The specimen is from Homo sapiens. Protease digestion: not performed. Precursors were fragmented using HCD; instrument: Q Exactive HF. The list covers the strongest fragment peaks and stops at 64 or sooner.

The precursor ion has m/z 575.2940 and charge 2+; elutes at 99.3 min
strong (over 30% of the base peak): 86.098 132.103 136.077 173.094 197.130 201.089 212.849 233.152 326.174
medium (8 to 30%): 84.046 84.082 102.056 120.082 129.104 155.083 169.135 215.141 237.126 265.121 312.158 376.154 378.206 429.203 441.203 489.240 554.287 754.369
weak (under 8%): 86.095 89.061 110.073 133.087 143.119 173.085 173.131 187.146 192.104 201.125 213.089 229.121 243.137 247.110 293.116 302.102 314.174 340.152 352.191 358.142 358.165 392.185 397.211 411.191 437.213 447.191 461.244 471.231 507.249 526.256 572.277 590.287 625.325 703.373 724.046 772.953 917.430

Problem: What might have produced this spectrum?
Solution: AELDPVEYTL
Confidence: very strong

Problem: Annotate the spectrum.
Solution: 84.046 = Imm-E-H2O, 86.098 = Imm-L/I, 102.056 = Imm-E, 132.103 = y1, 136.077 = Imm-Y, 169.135 = internal-PV-CO, 173.094 = a2, 197.130 = internal-PV, 201.089 = b2, 201.125 = internal-LD-CO, 213.089 = internal-DP, 215.141 = y2-H2O, 229.121 = internal-LD, 233.152 = y2, 237.126 = internal-YT-CO, 243.137 = internal-EL, 247.110 = internal-YT-H2O, 265.121 = internal-YT, 293.116 = internal-EY, 312.158 = internal-DPV, 314.174 = b3, 326.174 = internal-LDP, 340.152 = internal-ELD-H2O, 358.165 = internal-ELD, 378.206 = y3-H2O, 392.185 = internal-VEY, 411.191 = b4-H2O, 429.203 = b4, 441.203 = internal-DPVE, 489.240 = internal-PVEY, 507.249 = y4-H2O, 526.256 = b5, 590.287 = internal-PVEYT, 625.325 = b6, 703.373 = y6-H2O, 754.369 = b7, 917.430 = b8

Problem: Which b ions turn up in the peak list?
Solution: b2, b3, b4, b5, b6, b7 and b8.